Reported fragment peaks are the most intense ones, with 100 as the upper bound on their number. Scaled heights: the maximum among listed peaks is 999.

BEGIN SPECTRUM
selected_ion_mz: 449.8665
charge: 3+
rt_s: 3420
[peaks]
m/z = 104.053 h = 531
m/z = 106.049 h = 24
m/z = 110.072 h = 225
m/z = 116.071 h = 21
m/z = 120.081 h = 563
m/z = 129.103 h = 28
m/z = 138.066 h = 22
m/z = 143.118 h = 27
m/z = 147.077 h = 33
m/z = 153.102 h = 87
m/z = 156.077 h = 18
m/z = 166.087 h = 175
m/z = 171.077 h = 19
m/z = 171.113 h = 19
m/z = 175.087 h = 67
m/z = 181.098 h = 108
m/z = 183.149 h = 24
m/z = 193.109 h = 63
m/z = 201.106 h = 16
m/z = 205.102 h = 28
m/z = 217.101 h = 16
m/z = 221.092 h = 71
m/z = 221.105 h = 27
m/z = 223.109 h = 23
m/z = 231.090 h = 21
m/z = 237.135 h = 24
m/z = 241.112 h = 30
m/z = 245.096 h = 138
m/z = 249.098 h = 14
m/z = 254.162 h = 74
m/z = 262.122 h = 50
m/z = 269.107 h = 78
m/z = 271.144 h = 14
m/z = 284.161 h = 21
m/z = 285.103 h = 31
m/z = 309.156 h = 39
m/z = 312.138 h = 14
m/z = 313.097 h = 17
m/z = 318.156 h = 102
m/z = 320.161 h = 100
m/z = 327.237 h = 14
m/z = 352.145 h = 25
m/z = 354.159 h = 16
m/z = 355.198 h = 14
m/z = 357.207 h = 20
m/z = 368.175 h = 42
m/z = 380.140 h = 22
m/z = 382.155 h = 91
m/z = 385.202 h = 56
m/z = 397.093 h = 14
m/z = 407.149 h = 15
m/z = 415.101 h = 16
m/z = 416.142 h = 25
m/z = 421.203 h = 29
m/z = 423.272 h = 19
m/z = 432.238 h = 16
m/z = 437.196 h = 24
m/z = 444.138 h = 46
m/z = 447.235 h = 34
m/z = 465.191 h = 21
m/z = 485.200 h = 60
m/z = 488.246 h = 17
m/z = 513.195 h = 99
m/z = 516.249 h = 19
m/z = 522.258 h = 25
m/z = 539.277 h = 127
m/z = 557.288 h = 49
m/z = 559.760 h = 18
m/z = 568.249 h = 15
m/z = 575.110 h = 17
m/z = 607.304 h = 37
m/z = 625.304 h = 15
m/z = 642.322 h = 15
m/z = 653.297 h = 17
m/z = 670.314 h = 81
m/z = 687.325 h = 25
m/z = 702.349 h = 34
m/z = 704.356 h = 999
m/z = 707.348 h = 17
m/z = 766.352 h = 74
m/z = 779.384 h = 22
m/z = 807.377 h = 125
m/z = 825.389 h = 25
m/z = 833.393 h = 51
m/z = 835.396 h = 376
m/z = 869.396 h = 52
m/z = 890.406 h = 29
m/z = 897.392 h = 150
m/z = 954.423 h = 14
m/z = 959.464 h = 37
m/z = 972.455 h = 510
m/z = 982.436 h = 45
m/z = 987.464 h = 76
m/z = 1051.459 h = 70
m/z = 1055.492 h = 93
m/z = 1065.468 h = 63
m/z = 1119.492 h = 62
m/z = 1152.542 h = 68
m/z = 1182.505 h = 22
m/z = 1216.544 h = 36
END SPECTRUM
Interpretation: M(+15.99)PMHMPRMPGF
Conf.: 0.65
Also possible: MPM(+15.99)HMPRMPGF, probability 0.30
The doubt is over which residue is modified.
From protein: Enamelin (ENAM, Q9NRM1)
Neutral mass: 1346.578 Da
Assigned peaks (top candidate): y6 = 704.356, Imm-F = 120.081, Imm-M = 104.053, y8 = 972.455, y7 = 835.396, Imm-H = 110.072, y1 = 166.087, b7 = 897.392, b2 = 245.096, internal PRMPG = 539.277, b2-CH4SO = 181.098, y3 = 320.161, b4 = 513.195, internal MH = 269.107, internal PR = 254.162, a4 = 485.200, internal MPR = 385.202, a7 = 869.396, b7-CH4SO = 833.393, y5 = 607.304, internal MH-CO = 241.112, internal HMPR = 522.258, y6-NH3 = 687.325, y2 = 223.109, b10 = 1182.505, a2 = 217.101, b3-CH4SO = 312.138

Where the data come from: The sample was taken from Homo sapiens. Experimental condition: material: tooth enamel (archaeological remains). The experiment did not involve protease digestion of the sample. Source instrument: Q Exactive.